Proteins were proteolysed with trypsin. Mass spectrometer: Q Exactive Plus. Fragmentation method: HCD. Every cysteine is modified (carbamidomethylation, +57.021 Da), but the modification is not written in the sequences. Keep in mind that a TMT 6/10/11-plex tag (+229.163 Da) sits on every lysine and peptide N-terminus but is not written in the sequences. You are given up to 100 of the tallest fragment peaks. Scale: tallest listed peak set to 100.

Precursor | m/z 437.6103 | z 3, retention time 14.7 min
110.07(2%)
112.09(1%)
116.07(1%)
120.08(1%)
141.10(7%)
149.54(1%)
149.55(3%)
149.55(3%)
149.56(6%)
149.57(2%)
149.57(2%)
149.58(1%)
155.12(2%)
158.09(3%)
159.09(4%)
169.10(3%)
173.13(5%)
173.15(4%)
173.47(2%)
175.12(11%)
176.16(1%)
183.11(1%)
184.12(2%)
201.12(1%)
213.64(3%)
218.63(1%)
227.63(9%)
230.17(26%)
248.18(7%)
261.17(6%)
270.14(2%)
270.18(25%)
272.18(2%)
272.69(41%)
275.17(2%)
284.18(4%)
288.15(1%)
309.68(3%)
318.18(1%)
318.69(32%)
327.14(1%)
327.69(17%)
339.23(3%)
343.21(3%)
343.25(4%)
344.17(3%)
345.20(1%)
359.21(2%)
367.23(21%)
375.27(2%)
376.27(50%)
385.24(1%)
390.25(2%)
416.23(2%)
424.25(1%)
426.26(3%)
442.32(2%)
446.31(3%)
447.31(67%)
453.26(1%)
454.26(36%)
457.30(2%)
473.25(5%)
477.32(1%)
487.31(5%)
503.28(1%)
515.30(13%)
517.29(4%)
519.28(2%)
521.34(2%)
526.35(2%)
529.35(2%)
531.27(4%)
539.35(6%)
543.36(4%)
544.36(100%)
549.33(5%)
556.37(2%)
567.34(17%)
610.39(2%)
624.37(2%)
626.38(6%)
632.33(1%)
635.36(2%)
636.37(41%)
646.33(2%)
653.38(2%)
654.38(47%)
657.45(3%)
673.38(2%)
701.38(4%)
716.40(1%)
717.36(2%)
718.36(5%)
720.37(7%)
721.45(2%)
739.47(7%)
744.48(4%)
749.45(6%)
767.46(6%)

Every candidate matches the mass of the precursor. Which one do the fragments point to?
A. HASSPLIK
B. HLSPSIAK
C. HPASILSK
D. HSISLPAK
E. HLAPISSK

Which one? D, HSISLPAK. b and y ions with a match: 3 for A, 7 for B, 3 for C, 15 for D and 3 for E.

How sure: confident
Fragment annotation: y_1 +K (376.27), y_2 +A (447.31), y_3 +P (544.36), y_3++ (272.69), y_4 +L (657.45), y_5 +S (744.48), b_1 +H (367.23), b_1++ (184.12), b_2 +S (454.26), b_2++ (227.63), b_3 +I (567.34), b_3++ (284.18), b_4 +S (654.38), b_4++ (327.69), b_5 +L (767.46), y_3-H2O (526.35), b_2-H2O++ (218.63), b_3-H2O (549.33), b_3-H2O++ (275.17), b_4-H2O (636.37), b_4-H2O++ (318.69), b_5-H2O (749.45), a_1 (339.23), a_2 (426.26), a_3 (539.35), a_4 (626.38), a_5 (739.47), PA-CO internal (141.10), PA internal (169.10), SI-CO internal (173.13), SI-H2O internal (183.11), SI internal (201.12), SIS-H2O internal (270.14), SIS internal (288.15), imm H (110.07), whole tag (230.17)